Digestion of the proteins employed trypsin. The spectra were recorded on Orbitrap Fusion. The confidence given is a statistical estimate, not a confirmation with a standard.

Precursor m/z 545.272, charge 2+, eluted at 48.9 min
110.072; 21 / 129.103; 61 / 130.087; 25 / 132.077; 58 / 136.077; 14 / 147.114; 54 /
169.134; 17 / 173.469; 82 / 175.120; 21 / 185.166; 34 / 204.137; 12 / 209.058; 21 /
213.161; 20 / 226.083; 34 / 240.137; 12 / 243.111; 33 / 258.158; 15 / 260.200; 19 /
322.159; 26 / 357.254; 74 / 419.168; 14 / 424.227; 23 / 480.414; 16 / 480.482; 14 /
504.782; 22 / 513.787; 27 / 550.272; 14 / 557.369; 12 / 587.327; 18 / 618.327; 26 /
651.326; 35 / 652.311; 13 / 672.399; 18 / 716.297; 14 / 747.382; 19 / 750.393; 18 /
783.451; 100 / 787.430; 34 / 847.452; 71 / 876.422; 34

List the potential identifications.
NQPVTLDM[Oxidation]R 0.99

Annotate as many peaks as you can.
y(1) = 175.120, y(2) = 322.159, y(4) = 550.272, y(5) = 651.326, y(6) = 750.393, y(7) = 847.452, y(7)²⁺ = 424.227, b(2) = 243.111, y(2)-CH4SO = 258.158, y(5)-CH4SO = 587.327, y(7)-CH4SO = 783.451, b(2)-NH3 = 226.083

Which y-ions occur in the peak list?
y1, y2, y4, y5, y6 and y7.

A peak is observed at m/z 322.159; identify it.
At m/z 322.159: y(2), corresponding to the last 2 residues (MR), charge 1+.

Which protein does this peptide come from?
Nucleotidyltransferase MB21D2 (MB21D2, Q8IYB1), residues 131 to 139.

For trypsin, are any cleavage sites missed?
No.